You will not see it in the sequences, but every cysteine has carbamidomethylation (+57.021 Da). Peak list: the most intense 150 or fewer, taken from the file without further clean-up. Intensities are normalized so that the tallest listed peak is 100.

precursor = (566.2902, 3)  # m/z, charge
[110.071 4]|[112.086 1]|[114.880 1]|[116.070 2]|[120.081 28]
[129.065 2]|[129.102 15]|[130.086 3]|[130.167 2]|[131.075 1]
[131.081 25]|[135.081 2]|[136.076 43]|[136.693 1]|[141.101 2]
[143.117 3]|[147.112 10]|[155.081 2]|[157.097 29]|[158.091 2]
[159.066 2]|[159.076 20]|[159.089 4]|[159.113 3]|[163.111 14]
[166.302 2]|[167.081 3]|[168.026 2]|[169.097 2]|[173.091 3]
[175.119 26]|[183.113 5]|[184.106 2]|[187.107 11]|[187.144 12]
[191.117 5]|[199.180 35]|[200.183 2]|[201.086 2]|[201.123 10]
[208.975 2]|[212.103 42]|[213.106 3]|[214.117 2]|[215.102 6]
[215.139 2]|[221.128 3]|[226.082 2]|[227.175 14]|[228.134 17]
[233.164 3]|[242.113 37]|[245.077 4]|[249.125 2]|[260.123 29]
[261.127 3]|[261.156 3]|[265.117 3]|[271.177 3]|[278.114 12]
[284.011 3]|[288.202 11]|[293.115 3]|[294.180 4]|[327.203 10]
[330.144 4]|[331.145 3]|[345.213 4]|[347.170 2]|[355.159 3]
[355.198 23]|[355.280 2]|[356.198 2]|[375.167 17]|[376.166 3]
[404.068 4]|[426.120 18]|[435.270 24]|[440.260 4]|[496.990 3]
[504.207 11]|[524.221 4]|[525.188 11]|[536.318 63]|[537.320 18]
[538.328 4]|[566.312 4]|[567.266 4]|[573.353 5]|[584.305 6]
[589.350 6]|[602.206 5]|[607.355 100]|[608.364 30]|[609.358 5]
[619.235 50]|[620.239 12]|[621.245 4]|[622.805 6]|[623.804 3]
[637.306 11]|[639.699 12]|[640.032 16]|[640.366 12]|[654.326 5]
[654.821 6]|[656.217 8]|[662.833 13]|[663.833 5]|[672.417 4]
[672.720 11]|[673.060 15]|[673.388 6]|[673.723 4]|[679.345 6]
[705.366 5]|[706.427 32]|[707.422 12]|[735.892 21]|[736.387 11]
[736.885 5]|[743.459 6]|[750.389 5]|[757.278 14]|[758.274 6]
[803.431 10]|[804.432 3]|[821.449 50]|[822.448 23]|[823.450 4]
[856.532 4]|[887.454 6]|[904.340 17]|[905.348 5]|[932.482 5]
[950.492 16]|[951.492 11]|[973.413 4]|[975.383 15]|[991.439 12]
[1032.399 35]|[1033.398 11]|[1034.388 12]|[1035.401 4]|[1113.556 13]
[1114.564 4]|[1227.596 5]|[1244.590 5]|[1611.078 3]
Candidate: SATLPNYEDVATFLR
ID confidence: 0.99
PTMs: none
Elemental formula: C76H117N19O25
Matched intensity: 58%
Bond coverage: 13 of 14
Source protein: U5 small nuclear ribonucleoprotein 200 kDa helicase (SNRNP200, O75643)
Location: 652-666
Taxon: Homo sapiens
Measured neutral mass: 1695.849 Da
Order taken from the database: S1-A2
Fragment assignments:
ion	m/z
y(5)	607.36
y(4)	536.32
y(7)	821.45
internal PNYED	619.24
imm(Y)	136.08
internal PN	212.10
b(3)-H2O	242.11
y(6)	706.43
y(5) 13C	608.36
b(3)	260.12
imm(F)	120.08
y(1)	175.12
a(2)	131.08
y(3)	435.27
b(4)-H2O	355.20
y(7) 13C	822.45
b(2)	159.08
y(4) 13C	537.32
internal PNY	375.17
y(8)	950.49
y(11)++	662.83
y(9)	1113.56
internal PNYED 13C	620.24
b(9)	991.44
internal TL-CO	187.14
internal NY	278.11
y(8) 13C	951.49
internal DV-CO	187.11
y(2)	288.20
internal PNYE	504.21
b(6)	584.31
y(5)-H2O	589.35
internal DV	215.10
y(10)	1227.60
y(8)-H2O	932.48
internal PNYED 13C2	621.25
internal ED	245.08
y(7) 13C2	823.45
y(9) 13C	1114.56
y(4) 13C2	538.33
internal PNY 13C	376.17
b(3) 13C	261.13
internal PN 13C	213.11
internal YE	293.12
internal YE-CO	265.12
internal AT	173.09
internal TF-CO	221.13
y(2)-NH3	271.18
b(4)-H2O 13C	356.20
internal PN-CO	184.11
internal TF	249.13
internal TL	215.14
y(1)-NH3	158.09
internal AT-H2O	155.08
imm(R-NH3)	112.09

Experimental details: Species: Homo sapiens. Tandem mass spectra were obtained by HCD.